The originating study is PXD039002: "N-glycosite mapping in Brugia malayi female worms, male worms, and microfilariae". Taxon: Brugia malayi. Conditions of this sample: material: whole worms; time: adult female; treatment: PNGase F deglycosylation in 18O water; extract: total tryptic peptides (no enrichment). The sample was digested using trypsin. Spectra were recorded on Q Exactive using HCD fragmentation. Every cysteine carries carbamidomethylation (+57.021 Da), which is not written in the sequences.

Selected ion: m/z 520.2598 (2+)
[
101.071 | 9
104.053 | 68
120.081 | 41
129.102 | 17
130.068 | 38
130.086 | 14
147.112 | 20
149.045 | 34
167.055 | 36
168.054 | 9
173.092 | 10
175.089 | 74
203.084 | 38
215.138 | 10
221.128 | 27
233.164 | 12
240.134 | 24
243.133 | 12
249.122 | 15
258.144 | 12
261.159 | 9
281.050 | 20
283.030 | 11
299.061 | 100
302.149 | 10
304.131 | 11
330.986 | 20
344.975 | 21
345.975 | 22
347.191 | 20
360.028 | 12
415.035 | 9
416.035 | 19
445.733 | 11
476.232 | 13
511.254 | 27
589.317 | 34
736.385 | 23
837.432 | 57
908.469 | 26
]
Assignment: MATFLEAEK - near certain
Chemical formula: C46H74N10O15S
Error: -0.5 ppm
Explained intensity: 60%
Bond coverage: 7 of 8
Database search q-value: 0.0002
Order not shown by the fragments: A7-E8
Labelled peaks:
147.11 y1
347.19 y3
476.23 y4
589.32 y5
736.39 y6
837.43 y7
908.47 y8
203.08 b2
304.13 b3
129.10 y1-H2O
130.09 y1-NH3
258.14 y2-H2O
445.73 y8-H2O^2
175.09 a2
511.25 p-H2O^2
173.09 int. AT
215.14 int. LE-CO
221.13 int. TF-CO
233.16 int. FL-CO
243.13 int. LE
249.12 int. TF
261.16 int. FL
104.05 imm M
120.08 imm F